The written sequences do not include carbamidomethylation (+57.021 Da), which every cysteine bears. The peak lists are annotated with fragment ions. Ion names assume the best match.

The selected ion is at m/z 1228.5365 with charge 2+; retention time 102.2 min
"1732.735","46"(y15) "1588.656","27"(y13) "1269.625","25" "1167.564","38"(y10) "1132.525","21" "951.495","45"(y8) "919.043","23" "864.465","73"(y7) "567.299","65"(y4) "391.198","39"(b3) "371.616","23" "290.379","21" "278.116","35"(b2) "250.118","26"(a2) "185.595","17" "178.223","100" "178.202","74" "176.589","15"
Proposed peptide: NYLSM(+15.99)VGSCCTSESPTVCFLK - 0.90
Cleavages seen: 8 of 20
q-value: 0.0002
Protein: Vitamin D-binding protein (GC, F6WR51)
Species: Macaca mulatta
Measured neutral mass: 2455.058 Da
Stretches of unproven order: N1-Y2, S4-V6, G7-S8, C9-T11, S12-E13, P15-V17, C18-K21

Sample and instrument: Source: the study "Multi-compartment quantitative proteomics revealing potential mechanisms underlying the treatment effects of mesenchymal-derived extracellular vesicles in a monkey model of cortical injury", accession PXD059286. The analysed material came from Macaca mulatta. Recorded for this sample: material: depleted plasma; health: cortical injury of primary motor cortex; time: 14 days after injury (before second infusion). Proteolytic enzyme: trypsin. MS/MS on Orbitrap Fusion Lumos, fragmentation by HCD.